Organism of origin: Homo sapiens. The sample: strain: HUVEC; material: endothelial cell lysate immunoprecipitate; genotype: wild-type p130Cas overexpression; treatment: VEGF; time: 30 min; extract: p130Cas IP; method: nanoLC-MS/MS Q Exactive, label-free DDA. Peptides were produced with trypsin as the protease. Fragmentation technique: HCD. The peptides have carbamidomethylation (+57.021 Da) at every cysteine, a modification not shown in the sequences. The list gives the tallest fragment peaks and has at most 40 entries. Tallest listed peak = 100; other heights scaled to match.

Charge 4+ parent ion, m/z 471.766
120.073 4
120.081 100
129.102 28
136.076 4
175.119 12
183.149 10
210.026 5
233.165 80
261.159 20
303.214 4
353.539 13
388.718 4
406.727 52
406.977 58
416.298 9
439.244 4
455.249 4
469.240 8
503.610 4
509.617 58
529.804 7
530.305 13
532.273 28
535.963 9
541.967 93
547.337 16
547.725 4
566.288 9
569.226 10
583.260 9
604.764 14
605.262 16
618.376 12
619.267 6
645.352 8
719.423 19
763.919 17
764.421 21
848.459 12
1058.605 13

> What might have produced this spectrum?
FLPPENKPLETAMLKR, 0.99

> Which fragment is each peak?
  175.119 y1 +R
  303.214 y2 +K
  416.298 y3 +L
  547.337 y4 +M
  618.376 y5 +A
  719.423 y6 +T
  848.459 y7 +E
  1058.605 y9 +PL
  529.804 y9^2
  353.539 y9^3
  763.919 y13^2
  509.617 y13^3
  541.967 y14^3 +P
  406.727 y14^4
  261.159 b2 +FL
  233.165 a2
  469.240 internal-PENK
  120.081 immonium F
  406.977 y14^4 M+1
  764.421 y13^2 M+1